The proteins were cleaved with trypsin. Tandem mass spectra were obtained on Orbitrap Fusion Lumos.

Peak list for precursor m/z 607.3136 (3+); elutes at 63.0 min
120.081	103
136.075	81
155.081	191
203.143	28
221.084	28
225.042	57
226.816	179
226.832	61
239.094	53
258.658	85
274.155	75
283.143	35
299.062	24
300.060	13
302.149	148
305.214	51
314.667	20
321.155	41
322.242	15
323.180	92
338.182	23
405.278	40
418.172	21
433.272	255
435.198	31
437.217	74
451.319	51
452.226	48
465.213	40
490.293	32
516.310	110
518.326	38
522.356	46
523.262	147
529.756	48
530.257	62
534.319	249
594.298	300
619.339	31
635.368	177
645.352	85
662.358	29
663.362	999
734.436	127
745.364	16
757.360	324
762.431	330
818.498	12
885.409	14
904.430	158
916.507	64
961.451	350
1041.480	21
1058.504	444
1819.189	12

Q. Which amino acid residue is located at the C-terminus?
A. It is arginine (R).

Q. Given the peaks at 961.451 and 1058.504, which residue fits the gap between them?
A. The two peaks differ by 97.053; this matches proline (P), residue mass 97.053.

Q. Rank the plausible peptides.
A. [TMTpro]-QTEVPGFYAANYR
Estimated confidence: confident
Other possibilities: none in contention

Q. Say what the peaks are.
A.
| m/z | ion |
|---|---|
| 338.182 | y2 |
| 452.226 | y3 |
| 523.262 | y4 |
| 594.298 | y5 |
| 757.360 | y6 |
| 904.430 | y7 |
| 961.451 | y8 |
| 1058.504 | y9 |
| 529.756 | y9(2+) |
| 433.272 | b1 |
| 534.319 | b2 |
| 663.362 | b3 |
| 762.431 | b4 |
| 916.507 | b6 |
| 321.155 | y2-17 |
| 435.198 | y3-17 |
| 1041.480 | y9-17 |
| 516.310 | b2-18 |
| 645.352 | b3-18 |
| 405.278 | a1 |
| 635.368 | a3 |
| 734.436 | a4 |
| 155.081 | internal PG |
| 302.149 | internal PGF |
| 465.213 | internal PGFY |
| 120.081 | Imm-F |
| 136.075 | Imm-Y |
| 305.214 | whole tag |
| 530.257 | y9(2+) isotope |

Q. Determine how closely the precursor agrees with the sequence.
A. Theoretical m/z 607.3148; mass error -2.0 ppm.

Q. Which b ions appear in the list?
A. b1, b2, b3, b4 and b6.

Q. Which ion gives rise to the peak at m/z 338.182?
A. Ion y2 is the peak at m/z 338.182: the last 2 residues (YR), charge 1+.